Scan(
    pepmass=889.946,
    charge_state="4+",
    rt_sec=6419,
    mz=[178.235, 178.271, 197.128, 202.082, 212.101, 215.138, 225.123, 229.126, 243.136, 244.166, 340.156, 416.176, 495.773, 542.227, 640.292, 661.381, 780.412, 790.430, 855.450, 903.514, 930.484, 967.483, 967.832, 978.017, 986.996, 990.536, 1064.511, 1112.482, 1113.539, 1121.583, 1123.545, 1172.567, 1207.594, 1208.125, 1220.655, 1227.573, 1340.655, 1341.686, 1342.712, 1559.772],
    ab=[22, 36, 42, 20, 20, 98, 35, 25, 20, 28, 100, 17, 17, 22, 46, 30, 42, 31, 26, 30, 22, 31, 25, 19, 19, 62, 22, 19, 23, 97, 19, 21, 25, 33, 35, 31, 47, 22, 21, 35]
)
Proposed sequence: ELDSNVLDAWAQIEHLYPNQVMSLETSTKPK 0.90
Backbone bonds with an ion: 10 of 30 | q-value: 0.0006
Matched peaks:
- int. SN, 202.08
- int. PN, 212.10
- a2, 215.14
- b2-H2O, 225.12
- b2, 243.14
- y2, 244.17
- b3-H2O, 340.16
- int. DSNV, 416.18
- y9 2+, 495.77
- b6-H2O, 640.29
- y6, 661.38
- y14 2+, 780.41
- y7, 790.43
- y8, 903.51
- y17-H2O 2+, 978.02
- y17 2+, 987.00
- y9, 990.54
- y10, 1121.58
- y11, 1220.66

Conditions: Sample details: organism: Saccharomyces cerevisiae. Digestion: trypsin. Fragmentation technique: HCD.